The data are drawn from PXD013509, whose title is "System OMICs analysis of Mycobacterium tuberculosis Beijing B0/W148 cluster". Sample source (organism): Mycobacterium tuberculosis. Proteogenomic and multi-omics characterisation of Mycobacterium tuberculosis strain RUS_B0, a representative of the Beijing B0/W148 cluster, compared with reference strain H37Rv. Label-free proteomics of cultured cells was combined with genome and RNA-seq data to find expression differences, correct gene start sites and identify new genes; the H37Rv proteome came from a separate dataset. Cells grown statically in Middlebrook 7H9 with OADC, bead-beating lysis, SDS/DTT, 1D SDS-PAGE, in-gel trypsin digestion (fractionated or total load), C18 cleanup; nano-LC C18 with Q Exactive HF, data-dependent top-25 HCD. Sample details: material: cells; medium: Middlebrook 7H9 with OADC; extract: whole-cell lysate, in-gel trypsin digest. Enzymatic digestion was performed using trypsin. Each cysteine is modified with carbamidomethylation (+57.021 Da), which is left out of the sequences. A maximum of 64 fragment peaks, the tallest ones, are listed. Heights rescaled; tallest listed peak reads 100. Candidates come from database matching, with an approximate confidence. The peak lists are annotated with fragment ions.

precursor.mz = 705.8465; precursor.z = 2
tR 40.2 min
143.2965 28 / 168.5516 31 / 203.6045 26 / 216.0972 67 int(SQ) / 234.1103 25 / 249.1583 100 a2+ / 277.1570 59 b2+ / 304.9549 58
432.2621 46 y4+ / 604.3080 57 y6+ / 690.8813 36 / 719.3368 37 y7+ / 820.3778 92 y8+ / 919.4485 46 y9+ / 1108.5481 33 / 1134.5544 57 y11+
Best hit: LYSQVTDGDSGLR - very strong
Modified residues: none; Elemental formula: C59H95N17O23; Precursor mass error: -0.2 ppm; Backbone bonds with an ion: 6 of 12; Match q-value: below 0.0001; Neutral mass: 1409.678 Da; Order not fixed by the main ion series: L1-Y2, S3-Q4, G8-D9, S10-R13